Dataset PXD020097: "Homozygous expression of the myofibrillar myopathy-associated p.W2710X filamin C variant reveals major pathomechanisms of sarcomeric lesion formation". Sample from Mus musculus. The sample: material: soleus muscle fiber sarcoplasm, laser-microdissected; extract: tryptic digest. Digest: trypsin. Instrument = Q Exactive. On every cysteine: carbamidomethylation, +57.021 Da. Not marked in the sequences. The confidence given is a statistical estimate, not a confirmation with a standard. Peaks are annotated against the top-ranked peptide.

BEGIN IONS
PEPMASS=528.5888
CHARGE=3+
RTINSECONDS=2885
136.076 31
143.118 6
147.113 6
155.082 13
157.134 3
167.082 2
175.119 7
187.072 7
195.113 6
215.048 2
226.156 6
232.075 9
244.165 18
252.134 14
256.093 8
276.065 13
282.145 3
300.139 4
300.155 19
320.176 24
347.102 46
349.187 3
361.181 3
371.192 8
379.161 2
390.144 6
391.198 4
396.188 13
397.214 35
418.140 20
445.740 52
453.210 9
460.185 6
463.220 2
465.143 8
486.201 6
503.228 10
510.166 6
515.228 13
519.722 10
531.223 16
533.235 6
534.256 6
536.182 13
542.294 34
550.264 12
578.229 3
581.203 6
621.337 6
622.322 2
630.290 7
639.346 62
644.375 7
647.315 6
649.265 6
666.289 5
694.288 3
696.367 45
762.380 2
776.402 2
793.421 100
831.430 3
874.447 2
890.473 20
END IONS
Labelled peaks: Imm-Y at 136.08, y1 at 147.11, int. PG at 155.08, int. DA at 187.07, int. PP at 195.11, y2-H2O at 226.16, b2 at 232.08, y2 at 244.17, int. PPG at 252.13, int. CD at 276.07, int. PPS at 282.15, int. DAL at 300.16, y6^2+ at 320.18, b3 at 347.10, int. PPGP at 349.19, a4 at 390.14, int. PPSN at 396.19, y8^2+ at 397.21, b4 at 418.14, y9^2+ at 445.74, int. CDAL at 460.19, int. DALY at 463.22, a5 at 503.23, b5 at 531.22, y5 at 542.29, int. PGPPSN at 550.26, y6-H2O at 621.34, y6-NH3 at 622.32, y6 at 639.35, a6 at 666.29, b6 at 694.29, y7 at 696.37, y8 at 793.42, y9 at 890.47
Interpretation: ACDALYPPGPPSNPK, probability 99%
Formula: C70H106N18O22S | Error: -0.3 ppm | Share of listed intensity explained: 80% | Bond coverage: 11 of 14 | Protein match: Titin (Ttn, A2ASS6) | Residues: 26785-26799 | Neutral mass: 1582.745 Da | Residues whose order the peaks leave open: A1-C2, P11-N13